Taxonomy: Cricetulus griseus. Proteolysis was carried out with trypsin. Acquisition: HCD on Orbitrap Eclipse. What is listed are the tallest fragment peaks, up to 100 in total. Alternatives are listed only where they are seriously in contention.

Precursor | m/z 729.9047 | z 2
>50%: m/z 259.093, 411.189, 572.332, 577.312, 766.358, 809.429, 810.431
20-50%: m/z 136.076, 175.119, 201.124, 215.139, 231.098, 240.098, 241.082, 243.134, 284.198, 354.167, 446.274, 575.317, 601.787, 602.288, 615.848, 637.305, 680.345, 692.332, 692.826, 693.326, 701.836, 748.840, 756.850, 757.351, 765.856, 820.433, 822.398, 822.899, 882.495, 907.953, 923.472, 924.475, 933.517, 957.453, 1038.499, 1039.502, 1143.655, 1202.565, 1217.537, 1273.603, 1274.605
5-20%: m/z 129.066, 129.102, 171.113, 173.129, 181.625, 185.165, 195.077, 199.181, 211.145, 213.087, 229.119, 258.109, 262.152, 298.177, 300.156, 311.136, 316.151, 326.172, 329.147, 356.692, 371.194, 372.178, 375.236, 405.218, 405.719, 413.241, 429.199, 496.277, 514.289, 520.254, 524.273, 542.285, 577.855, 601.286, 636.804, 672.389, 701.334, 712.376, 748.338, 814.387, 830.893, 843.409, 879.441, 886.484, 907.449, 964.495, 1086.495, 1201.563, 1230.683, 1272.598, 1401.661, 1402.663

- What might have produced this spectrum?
  DISPLLKDPASFR
Match confidence: 0.99

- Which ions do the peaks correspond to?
  y(1): 175.119
a(2): 201.124
b(2): 229.119
b(3): 316.151
b(7)-H2O²⁺: 375.236
y(10)²⁺: 572.332
y(5): 577.312
y(11)²⁺: 615.848
y(12)²⁺: 672.389
y(6): 692.332
y(7): 820.433
b(8): 882.495
y(8): 933.517
y(10): 1143.655
y(11): 1230.683
Further peaks fit a co-eluting peptide: EELGLIEQAYDNPHEALSR (3+), giving b(2) 259.093, y(2) 262.152, b(3) 372.178, b(4) 429.199, y(4) 446.274, b(5) 542.285, y(5) 575.317, y(6) 712.376, y(7) 809.429, y(8) 923.472, y(9) 1038.499, y(10) 1201.563, y(11) 1272.598